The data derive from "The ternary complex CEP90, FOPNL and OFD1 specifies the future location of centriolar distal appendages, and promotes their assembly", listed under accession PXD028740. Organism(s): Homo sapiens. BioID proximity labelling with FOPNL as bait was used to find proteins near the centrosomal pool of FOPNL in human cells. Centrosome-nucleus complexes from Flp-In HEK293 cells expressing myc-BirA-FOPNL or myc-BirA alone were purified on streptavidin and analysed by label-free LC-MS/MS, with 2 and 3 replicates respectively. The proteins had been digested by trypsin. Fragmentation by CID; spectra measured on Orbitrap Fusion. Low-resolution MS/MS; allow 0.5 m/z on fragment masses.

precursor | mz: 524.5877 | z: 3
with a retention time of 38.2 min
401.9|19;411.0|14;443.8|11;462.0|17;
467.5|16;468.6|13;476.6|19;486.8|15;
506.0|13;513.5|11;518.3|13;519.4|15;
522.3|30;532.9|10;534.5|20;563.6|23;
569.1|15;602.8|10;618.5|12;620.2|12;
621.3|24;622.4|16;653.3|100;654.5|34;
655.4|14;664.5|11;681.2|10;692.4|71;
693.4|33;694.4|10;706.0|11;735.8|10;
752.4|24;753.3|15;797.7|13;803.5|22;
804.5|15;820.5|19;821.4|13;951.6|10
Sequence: HESLADVQAVC[+57.0215]SQK (prob. 90%)
Molecular formula: C64H106N20O24S | Mass error: +0.2 ppm | Bond coverage: 4 of 13 | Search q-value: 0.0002 | Neutral mass: 1570.741 Da | Order not shown by the fragments: H1-V7, C11-K14
Ion assignments:
522.3,y4
621.3,y5
692.4,y6
820.5,y7
411.0,y7(2+)
752.4,b7
951.6,b9
476.6,b9(2+)
803.5,y7-NH3
653.3,b6 or y12(2+)
693.4,y6 M+1
821.4,y7 M+1